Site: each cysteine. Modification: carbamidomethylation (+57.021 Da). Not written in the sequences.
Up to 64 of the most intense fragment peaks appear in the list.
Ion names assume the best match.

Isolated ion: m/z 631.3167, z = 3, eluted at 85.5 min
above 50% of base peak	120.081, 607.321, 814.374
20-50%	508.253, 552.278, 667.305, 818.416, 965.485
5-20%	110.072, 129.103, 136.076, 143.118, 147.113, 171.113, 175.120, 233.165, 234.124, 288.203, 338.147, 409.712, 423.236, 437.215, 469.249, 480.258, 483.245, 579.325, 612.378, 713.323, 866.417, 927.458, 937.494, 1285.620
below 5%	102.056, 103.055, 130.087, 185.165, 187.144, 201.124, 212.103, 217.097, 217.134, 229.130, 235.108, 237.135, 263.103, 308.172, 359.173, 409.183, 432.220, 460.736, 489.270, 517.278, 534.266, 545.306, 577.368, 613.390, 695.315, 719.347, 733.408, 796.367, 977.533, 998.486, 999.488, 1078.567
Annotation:
423.236 y3+ +FRT
552.278 y4+ +E
667.305 y5+ +D
814.374 y6+ +F
927.458 y7+ +I
1285.620 y10+ +PNF
171.113 b2+ +VA
508.253 b5+ +EAH
607.321 b6+ +V
818.416 b8+ +PN
409.712 b8++
965.485 b9+ +F
483.245 b9++
1078.567 b10+ +I
102.056 y1-H2O+
534.266 y4-H2O+
796.367 y6-H2O+
143.118 a2+
480.258 a5+
579.325 a6+
937.494 a9+
212.103 int. PN
235.108 int. FD-CO
237.135 int. HV
263.103 int. FD
308.172 int. AHV
338.147 int. EAH
359.173 int. PNF
409.183 int. AEAH
437.215 int. EAHV
110.072 immonium H
120.081 immonium F
Ranked matches:
  VAEAHVPNFIFDEFRT | firm, 98%
Mods: none; Chemical formula: C88H126N22O25; Theoretical neutral mass: 1890.9264 Da; Explained intensity: 77%; Bonds covered: 9 of 15; Protein match: WASH complex subunit 5 (WASHC5, Q12768); Observed mass: 1890.928 Da

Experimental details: In terms of species, the sample is from Homo sapiens. Fragmentation | HCD.